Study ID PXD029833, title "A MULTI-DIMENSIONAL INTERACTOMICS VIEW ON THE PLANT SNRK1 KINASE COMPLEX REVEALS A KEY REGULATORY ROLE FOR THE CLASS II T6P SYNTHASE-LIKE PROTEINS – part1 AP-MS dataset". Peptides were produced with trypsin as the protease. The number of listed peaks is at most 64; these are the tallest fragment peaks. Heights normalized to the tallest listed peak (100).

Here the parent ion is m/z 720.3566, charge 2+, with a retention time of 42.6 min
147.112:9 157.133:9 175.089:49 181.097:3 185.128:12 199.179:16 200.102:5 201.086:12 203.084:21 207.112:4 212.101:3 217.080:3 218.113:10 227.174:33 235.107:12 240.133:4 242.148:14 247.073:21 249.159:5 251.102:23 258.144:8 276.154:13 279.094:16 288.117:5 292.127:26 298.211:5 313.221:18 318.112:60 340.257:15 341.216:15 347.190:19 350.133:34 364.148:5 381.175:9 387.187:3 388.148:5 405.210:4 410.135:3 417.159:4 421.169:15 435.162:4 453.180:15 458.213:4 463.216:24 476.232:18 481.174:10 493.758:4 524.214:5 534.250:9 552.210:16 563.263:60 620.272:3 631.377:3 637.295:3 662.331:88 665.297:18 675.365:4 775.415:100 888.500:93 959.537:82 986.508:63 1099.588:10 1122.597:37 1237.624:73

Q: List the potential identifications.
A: AMDYALIVSEAEK 99%

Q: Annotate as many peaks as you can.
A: y1 = 147.112, y2 = 276.154, y3 = 347.190, y4 = 476.232, y5 = 563.263, y6 = 662.331, y7 = 775.415, y8 = 888.500, y9 = 959.537, y10 = 1122.597, y11 = 1237.624, b2 = 203.084, b3 = 318.112, b4 = 481.174, b5 = 552.210, b6 = 665.297, y2-H2O = 258.144, a2 = 175.089, a4 = 453.180, a5 = 524.214, a6 = 637.295, AL-CO internal = 157.133, AL internal = 185.128, LI-CO internal = 199.179, EA internal = 201.086, YA-CO internal = 207.112, SE internal = 217.080, LI internal = 227.174, YA internal = 235.107, MD internal = 247.073, DY-CO internal = 251.102, DY internal = 279.094, SEA internal = 288.117, ALI internal = 298.211, DYA internal = 350.133, VSEA internal = 387.187, MDY internal = 410.135, SEAE internal = 417.159, DYAL internal = 463.216